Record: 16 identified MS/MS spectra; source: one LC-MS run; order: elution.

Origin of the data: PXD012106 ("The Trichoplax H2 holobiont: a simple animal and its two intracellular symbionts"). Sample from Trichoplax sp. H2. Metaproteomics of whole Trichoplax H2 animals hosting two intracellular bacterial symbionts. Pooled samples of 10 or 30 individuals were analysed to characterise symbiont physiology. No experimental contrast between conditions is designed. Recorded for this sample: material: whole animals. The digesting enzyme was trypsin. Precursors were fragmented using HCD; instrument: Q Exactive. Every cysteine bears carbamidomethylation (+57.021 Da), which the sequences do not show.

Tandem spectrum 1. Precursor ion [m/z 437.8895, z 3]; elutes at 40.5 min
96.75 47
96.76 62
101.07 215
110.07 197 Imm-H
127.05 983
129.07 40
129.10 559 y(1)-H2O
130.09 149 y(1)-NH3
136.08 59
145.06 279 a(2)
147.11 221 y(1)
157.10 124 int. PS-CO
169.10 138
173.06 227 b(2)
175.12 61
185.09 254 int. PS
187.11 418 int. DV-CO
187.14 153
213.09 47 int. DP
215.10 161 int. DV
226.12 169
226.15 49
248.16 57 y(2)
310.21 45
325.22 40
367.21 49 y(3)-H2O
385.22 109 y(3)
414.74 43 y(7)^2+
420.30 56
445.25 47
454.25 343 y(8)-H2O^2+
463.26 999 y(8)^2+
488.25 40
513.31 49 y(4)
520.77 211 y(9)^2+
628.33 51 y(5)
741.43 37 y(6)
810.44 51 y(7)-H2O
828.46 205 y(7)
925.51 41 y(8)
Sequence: GDVDPSIDKHTK (0.99)
Calculated mass: 1310.6466 Da

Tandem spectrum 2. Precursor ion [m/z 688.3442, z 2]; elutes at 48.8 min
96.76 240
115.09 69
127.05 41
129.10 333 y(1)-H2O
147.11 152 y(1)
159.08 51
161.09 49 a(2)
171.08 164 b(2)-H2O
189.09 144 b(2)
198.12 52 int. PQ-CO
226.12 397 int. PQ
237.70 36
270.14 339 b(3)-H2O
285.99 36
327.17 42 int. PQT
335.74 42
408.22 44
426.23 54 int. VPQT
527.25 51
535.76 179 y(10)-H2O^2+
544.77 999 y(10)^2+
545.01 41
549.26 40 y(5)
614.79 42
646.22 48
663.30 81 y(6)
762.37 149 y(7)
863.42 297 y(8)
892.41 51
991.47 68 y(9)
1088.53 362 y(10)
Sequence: TSVPQTVNSSNNK (0.99)
Calculated mass: 1374.6739 Da

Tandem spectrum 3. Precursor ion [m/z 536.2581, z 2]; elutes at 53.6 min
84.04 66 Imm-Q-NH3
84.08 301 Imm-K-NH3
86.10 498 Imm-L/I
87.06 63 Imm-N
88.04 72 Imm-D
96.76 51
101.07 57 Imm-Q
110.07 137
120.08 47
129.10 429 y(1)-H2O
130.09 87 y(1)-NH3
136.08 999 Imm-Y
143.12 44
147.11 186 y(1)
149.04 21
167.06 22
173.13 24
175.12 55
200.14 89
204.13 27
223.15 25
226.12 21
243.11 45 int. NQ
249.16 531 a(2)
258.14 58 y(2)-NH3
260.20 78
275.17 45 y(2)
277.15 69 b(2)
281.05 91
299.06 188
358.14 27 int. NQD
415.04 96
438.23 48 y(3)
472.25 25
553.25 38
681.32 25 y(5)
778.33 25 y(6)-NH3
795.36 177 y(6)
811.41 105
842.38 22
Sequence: YLNQDYQK (0.99)
Calculated mass: 1070.5033 Da

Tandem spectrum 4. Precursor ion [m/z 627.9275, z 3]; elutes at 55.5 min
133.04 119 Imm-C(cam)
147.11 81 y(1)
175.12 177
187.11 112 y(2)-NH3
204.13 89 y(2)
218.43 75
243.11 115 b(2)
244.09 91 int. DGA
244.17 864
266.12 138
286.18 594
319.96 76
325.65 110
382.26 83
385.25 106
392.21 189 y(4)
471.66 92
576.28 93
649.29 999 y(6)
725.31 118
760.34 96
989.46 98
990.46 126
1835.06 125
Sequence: NQDGAASVSDCQPCSTGK (0.90)
Calculated mass: 1880.7629 Da

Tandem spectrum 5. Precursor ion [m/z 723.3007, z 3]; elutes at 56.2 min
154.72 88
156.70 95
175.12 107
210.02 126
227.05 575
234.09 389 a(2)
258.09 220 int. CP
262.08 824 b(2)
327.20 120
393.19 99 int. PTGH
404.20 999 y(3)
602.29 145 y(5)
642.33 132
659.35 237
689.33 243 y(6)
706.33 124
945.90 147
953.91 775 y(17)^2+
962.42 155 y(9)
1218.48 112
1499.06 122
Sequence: TCPTGHYCTQGTDSPTPCK (0.90)
Calculated mass: 2166.8769 Da

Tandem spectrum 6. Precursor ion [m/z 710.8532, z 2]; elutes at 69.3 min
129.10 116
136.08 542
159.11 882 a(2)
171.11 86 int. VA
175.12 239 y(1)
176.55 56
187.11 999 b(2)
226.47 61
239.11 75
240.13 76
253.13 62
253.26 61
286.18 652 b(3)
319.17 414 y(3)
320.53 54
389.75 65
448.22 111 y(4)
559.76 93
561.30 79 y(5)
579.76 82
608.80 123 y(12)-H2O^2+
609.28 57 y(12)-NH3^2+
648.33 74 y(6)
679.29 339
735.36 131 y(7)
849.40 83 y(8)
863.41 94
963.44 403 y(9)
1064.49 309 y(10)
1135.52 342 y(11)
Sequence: SVVATNNSSLESGR (0.99)
Calculated mass: 1419.6954 Da

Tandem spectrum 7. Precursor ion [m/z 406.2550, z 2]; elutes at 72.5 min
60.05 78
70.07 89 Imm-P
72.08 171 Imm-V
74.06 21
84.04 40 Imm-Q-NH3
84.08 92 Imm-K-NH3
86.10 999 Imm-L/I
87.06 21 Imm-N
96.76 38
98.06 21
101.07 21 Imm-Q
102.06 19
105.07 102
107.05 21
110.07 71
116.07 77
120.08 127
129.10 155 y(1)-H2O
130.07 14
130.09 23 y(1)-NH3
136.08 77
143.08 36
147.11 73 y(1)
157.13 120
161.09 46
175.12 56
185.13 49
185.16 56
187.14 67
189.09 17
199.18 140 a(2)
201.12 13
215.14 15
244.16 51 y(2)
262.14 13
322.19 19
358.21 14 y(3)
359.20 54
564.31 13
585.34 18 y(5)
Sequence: LLQVNPK (0.95)
Calculated mass: 810.4963 Da

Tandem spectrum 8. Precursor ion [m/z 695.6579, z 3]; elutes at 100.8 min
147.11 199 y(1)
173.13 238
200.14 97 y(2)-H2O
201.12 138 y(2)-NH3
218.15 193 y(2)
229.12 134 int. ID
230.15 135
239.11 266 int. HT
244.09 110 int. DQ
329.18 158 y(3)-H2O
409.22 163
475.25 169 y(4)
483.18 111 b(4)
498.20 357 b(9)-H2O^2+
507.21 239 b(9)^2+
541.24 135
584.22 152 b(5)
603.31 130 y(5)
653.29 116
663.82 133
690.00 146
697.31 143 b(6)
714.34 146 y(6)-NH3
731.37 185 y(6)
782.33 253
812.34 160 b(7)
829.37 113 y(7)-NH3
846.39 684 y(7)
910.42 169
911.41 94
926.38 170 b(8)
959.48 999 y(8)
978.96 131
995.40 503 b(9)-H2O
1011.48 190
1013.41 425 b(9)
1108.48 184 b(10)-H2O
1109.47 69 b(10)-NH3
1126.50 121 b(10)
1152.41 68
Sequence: ACNHTIDNSILDQQQEAK (0.99)
Calculated mass: 2083.9593 Da
Probable co-eluting peptide: KGESQTSLEITKEEDFSR/3 at m/z 695.34, with y(3) at 409.22 | y(5) at 653.29 | y(6) at 782.33 | y(7) at 910.42 | y(8) at 1011.48

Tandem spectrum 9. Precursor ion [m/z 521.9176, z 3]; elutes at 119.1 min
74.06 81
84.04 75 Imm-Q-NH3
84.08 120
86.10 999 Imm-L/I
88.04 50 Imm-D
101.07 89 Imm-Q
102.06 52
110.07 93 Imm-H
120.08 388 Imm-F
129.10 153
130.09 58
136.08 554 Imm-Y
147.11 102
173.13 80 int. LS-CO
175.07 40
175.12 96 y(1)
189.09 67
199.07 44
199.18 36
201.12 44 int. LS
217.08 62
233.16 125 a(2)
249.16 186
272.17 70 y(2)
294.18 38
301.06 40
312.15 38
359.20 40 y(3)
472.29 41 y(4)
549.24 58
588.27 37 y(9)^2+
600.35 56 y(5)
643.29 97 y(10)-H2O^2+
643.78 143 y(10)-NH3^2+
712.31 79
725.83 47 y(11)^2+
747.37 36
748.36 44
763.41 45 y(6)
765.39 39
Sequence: IFQCDHYQLSPR (0.99)
Calculated mass: 1562.7300 Da

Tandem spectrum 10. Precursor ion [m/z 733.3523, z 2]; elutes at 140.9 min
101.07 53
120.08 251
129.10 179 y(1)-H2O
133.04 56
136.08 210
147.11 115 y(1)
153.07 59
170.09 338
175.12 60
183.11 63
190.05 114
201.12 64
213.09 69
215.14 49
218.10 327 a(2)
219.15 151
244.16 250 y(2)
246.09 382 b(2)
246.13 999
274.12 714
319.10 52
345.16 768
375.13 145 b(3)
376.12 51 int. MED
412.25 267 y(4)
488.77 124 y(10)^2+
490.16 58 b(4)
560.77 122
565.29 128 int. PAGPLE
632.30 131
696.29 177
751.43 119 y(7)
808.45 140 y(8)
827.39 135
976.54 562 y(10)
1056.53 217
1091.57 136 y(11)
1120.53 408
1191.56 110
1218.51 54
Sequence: NMEDPAGPLEPAPK (0.99)
Calculated mass: 1464.6919 Da

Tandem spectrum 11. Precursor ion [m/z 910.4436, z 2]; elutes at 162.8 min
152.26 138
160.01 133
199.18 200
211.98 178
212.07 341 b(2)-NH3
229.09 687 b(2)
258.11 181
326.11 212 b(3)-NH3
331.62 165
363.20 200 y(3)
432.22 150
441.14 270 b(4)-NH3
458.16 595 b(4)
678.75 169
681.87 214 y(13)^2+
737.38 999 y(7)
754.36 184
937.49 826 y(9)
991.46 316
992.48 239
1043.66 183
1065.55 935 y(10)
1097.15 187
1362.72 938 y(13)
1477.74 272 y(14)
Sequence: NNNDPTVQSISSSLSTR (0.90)
Calculated mass: 1818.8708 Da

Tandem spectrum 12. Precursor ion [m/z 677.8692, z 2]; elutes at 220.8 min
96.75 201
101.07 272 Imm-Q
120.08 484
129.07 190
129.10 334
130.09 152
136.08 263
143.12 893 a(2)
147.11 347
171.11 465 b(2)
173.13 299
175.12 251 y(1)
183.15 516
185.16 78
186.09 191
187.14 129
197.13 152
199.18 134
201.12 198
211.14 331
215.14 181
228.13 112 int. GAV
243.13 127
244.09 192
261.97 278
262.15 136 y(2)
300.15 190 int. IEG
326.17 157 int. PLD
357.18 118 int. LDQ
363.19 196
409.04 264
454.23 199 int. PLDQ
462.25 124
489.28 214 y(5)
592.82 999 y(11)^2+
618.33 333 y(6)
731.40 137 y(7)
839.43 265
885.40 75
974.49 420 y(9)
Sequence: GIPLDQIEGAVSR (0.99)
Calculated mass: 1353.7252 Da
Probable co-eluting peptide: AGGDTIMFVVTDK/2 at m/z 677.34, with b(2) at 129.07 | y(1) at 147.11 | b(3) at 186.09 | y(3) at 363.19 | y(4) at 462.25 | y(7) at 839.43

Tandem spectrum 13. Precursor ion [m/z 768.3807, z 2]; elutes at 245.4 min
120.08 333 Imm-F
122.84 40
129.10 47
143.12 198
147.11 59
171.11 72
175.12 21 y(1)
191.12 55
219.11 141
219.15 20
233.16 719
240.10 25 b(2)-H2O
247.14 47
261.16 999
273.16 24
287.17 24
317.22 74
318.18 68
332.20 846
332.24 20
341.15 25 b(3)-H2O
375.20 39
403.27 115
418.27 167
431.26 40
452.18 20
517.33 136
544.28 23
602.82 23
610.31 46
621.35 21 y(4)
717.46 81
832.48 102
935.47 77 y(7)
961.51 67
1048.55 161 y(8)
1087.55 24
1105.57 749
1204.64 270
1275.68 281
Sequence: EQTEIAQDIFWR (0.90)
Calculated mass: 1534.7416 Da
Probable co-eluting peptide: IFAVGSEDSIVTGLK/2 at m/z 768.42, with y(1) at 147.11 | b(2) at 261.16 | y(3) at 317.22 | b(3) at 332.20 | y(4) at 418.27 | b(4) at 431.26 | y(5) at 517.33 | y(8) at 832.48 | y(11) at 1105.57 | y(12) at 1204.64 | y(13) at 1275.68

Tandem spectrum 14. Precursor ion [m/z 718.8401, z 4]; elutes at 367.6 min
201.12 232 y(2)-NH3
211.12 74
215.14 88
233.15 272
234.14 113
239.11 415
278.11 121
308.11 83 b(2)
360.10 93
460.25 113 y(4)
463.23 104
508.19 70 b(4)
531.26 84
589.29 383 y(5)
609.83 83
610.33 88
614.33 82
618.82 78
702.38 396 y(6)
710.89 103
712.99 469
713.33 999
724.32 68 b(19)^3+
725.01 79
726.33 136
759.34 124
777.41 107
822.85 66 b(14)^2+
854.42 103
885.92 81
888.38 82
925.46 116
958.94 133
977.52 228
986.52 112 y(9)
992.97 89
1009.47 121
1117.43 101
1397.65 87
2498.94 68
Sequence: FCEALKNHDTDNAQELGNLLENQAK (0.90)
Calculated mass: 2871.3457 Da

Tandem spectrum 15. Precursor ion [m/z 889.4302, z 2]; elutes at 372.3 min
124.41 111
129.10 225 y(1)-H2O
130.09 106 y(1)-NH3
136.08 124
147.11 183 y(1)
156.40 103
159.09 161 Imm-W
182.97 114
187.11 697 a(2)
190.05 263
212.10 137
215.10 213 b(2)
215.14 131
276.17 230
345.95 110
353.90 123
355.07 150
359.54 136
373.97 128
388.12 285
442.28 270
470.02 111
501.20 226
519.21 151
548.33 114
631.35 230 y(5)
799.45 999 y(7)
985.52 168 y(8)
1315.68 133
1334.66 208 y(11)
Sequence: DVQTSFDWPAGQWIK (0.90)
Calculated mass: 1776.8471 Da

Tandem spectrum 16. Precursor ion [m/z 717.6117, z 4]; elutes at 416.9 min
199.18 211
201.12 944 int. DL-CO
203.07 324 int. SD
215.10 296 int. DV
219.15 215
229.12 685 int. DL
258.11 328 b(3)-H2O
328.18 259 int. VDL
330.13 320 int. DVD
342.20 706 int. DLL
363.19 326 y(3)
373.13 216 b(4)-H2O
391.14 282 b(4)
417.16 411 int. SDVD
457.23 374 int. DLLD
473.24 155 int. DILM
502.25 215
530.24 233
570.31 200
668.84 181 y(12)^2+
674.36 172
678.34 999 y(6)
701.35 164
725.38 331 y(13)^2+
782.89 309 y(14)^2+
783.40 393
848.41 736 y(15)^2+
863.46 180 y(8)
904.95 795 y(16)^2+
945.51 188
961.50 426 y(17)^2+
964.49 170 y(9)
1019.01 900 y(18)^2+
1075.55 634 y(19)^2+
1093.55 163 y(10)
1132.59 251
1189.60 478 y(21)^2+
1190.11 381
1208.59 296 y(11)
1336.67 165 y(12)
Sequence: STSDVDLLDILMDIKDETGKPAFTDK (0.99)
Calculated mass: 2866.4158 Da